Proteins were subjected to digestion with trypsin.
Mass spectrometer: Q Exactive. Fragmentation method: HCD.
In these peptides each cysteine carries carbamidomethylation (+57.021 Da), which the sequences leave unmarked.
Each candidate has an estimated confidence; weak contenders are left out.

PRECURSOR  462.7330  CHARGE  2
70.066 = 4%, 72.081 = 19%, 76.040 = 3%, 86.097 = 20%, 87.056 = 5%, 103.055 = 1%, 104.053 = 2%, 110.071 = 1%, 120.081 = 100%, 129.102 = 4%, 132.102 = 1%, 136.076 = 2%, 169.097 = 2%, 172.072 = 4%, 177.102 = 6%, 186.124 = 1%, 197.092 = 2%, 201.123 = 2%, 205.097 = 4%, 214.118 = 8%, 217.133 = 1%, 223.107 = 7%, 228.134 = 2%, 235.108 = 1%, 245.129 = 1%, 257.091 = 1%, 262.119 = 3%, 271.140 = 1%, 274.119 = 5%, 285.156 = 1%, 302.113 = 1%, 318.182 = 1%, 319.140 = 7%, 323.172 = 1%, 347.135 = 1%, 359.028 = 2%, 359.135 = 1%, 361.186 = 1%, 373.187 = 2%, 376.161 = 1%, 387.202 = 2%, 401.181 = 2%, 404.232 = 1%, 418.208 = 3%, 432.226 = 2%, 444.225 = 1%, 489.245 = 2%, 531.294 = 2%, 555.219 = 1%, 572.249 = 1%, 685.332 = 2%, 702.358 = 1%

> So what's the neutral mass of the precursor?
Multiplying (m/z − 1.00728) by 2 gives a neutral mass of 923.451 Da.

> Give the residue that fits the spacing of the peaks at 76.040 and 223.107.
Measured gap 147.067 versus residue mass 147.068: a match to phenylalanine (F).

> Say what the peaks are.
immonium V = 72.081, y1 = 76.040, immonium L/I = 86.097, immonium N = 87.056, immonium F = 120.081, int. NG = 172.072, a2 = 186.124, b2-NH3 = 197.092, y2-H2O = 205.097, b2 = 214.118, y2 = 223.107, int. IN = 228.134, y3-H2O = 262.119, int. GIN = 285.156, int. FGI = 318.182, int. NFG = 319.140, b3 = 361.186, y4-H2O = 376.161, b4-NH3 = 401.181, b4 = 418.208, int. NFGI = 432.226, b5 = 531.294, b7-NH3 = 685.332, b7 = 702.358

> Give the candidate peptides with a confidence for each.
VNFGINGFG
Reliability: 0.99
Close rivals: none in contention

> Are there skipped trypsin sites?
No.

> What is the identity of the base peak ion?
m/z 120.081 represents immonium F, namely the immonium ion of phenylalanine.